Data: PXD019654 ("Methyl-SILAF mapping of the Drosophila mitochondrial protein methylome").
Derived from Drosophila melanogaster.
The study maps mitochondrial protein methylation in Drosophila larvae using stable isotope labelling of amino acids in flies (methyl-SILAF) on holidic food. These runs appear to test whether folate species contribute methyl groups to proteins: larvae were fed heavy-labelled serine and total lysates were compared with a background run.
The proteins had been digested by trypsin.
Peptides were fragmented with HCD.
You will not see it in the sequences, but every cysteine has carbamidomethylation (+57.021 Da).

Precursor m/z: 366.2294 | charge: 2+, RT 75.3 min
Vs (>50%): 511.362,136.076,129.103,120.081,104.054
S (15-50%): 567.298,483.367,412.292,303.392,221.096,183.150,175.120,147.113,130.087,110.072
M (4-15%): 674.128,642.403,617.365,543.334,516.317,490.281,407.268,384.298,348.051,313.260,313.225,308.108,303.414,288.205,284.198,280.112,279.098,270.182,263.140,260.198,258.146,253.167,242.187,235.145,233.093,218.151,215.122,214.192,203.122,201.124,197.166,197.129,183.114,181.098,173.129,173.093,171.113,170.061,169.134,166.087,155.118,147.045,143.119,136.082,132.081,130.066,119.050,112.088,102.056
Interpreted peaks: y2 +MA (221.096), b2 +KL (242.187), b3 +A (313.225), b4 +V (412.292), b5 +V (511.362), b6 +M (642.403), a2 (214.192), a4 (384.298), a5 (483.367), internal AVV (270.182), internal LAV (284.198), immonium M (104.054)
Best match: KLAVVMA (confidence 90%)
Modified residues: none | Formula: C33H62N8O8S | Calculated monoisotopic mass: 730.4411 Da | Error: +4.3 ppm | Intensity explained: 29% | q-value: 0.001 | Protein match: Probable cytochrome P450 12c1, mitochondrial (Cyp12c1, Q9VVR9) | Position in protein: 311-317